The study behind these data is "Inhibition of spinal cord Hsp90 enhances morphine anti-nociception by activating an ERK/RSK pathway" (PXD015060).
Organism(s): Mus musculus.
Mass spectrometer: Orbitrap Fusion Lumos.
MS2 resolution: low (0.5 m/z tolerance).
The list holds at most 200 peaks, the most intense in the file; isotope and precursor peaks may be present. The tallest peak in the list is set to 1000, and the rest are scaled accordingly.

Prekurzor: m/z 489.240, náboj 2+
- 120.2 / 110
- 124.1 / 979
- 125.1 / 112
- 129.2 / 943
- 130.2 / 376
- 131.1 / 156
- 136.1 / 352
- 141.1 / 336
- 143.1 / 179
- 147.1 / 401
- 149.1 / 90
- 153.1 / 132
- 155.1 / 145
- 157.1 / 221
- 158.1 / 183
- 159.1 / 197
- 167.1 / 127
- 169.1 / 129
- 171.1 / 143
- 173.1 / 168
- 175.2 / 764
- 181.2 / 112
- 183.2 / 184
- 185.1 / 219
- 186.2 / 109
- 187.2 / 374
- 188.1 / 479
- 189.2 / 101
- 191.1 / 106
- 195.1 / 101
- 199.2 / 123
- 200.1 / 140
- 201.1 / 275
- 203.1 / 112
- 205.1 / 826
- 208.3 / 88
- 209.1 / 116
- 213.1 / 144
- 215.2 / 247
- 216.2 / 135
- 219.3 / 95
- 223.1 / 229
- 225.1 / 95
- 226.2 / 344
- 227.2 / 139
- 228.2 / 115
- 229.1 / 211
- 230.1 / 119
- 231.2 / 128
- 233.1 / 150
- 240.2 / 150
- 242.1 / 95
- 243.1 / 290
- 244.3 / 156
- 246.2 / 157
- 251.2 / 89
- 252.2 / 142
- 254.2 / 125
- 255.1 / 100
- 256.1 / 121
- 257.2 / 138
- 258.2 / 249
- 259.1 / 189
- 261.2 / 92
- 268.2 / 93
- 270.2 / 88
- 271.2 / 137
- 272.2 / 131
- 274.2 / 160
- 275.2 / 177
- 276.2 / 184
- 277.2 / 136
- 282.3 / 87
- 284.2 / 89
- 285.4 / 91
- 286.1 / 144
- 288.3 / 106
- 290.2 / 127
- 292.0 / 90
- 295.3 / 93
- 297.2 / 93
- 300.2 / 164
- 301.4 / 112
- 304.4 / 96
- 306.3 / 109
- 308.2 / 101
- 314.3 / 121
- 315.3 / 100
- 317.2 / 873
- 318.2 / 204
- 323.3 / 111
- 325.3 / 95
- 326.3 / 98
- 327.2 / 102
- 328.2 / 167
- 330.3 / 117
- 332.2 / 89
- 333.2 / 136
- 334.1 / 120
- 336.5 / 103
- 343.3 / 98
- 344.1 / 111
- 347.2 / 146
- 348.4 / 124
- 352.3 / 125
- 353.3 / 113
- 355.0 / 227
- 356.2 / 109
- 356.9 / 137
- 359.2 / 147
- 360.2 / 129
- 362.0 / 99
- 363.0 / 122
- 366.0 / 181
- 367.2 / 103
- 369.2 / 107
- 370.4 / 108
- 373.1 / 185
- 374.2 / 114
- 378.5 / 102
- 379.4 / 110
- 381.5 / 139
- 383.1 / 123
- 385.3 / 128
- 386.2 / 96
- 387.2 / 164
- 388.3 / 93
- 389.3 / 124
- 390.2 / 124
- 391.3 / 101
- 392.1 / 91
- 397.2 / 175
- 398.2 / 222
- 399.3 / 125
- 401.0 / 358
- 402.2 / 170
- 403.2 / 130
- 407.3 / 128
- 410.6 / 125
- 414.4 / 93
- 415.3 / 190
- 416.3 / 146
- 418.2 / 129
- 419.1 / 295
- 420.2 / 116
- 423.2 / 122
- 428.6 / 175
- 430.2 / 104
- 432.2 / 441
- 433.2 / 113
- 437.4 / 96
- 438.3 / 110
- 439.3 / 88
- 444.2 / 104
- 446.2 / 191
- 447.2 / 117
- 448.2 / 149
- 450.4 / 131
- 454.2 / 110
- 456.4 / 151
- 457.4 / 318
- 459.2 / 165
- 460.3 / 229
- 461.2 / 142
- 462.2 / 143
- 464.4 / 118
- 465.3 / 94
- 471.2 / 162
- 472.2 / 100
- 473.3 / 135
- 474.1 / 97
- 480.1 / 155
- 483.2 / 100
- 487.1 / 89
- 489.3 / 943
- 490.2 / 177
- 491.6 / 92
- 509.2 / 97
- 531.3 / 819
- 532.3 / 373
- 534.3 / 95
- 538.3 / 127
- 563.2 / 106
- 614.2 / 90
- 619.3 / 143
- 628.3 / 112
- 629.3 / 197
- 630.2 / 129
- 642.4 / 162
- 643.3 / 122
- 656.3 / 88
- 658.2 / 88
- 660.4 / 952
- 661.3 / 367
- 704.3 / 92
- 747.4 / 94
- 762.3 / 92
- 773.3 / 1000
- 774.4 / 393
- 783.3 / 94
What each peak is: 175.2: y1, 246.2: y2, 317.2: y3, 432.2: y4, 531.3: y5, 660.4: y6, 773.3: y7, 205.1: b2, 318.2: b3, 290.2: a3, 300.2: b3-H2O or y3-NH3, 433.2: y4 isotope, 532.3: y5 isotope, 774.4: y7 isotope
Ranked matches:
1. GM[Oxidation]IEVDAAR (0.99)
Modified residues: oxidation on M2; Matched intensity: 20%; From protein: Serine/threonine-protein kinase BRSK2 (Brsk2, Q69Z98); Position in protein: 250-258; Residues the ladder does not order: G1-M2